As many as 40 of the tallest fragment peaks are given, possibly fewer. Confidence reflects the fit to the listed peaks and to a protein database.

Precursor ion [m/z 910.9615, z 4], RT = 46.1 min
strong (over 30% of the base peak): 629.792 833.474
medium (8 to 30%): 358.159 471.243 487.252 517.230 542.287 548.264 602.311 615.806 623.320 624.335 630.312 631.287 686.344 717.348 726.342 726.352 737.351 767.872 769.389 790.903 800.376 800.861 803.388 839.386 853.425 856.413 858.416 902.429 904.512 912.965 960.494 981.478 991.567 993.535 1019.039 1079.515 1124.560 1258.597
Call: LEVPNADLENYIYAVSALSQTQTESAPIEFSIK
Confidence in the match: 60%
Lower-ranked matches: none
What each peak is: 358.16 -> internal DLE | 487.25 -> internal PIEF | 602.31 -> y11-H2O²⁺ | 624.34 -> b6 | 833.47 -> y7 | 904.51 -> y8 | 960.49 -> y18-NH3²⁺ | 981.48 -> b9 | 1258.60 -> b11

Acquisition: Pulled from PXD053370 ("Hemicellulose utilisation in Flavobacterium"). Species of origin: Flavobacterium sp. F52. Protease for the digest: trypsin. MS used: Orbitrap Fusion.